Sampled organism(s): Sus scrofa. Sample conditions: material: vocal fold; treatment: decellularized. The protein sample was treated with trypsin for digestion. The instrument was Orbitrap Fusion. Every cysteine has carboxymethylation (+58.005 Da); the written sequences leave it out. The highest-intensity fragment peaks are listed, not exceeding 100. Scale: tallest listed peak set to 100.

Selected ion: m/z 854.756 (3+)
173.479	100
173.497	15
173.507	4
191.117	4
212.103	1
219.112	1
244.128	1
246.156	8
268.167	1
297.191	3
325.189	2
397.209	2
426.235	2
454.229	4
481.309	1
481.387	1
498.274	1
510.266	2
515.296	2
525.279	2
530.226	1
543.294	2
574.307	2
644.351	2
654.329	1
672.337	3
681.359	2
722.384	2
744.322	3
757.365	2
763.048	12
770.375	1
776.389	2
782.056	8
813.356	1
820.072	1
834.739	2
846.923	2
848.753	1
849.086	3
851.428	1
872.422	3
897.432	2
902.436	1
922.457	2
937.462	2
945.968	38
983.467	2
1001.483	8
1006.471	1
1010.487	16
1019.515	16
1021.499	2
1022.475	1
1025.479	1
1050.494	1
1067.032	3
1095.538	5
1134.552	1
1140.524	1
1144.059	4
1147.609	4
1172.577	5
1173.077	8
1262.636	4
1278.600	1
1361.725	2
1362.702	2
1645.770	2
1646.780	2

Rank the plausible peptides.
AFGPGLEPTGCIVDKPAEFTIDAR (prob. 99%)

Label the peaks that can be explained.
- 945.968: y17^2
- 1010.487: y18^2
- 1019.515: y9
- 763.048: y21^3
- 246.156: y2
- 782.056: y22^3
- 1173.077: y22^2 M+1
- 1001.483: y18-H2O^2
- 1095.538: y20^2
- 1172.577: y22^2
- 191.117: a2
- 1147.609: y10
- 1144.059: y21^2
- 1262.636: y11
- 297.191: internal-KPA
- 849.086: prec-NH3^3
- 672.337: b7
- 1067.032: y19^2
- 397.209: internal-PGLE
- 1361.725: y12
- 574.307: y10^2
- 515.296: a6
- 543.294: b6
- 922.457: y8
- 426.235: internal-KPAE
- 937.462: y17-NH3^2
- 897.432: y16^2
- 525.279: b6-H2O
- 510.266: y9^2
- 681.359: y12^2
- 722.384: y6
- 846.923: y15^2
- 325.189: internal-GPGL
- 851.428: y7
- 268.167: internal-PGL
- 848.753: prec-H2O^3
- 654.329: b7-H2O
- 530.226: internal-PTGCI
- 219.112: b2
- 244.128: internal-DK
- 212.103: internal-GPG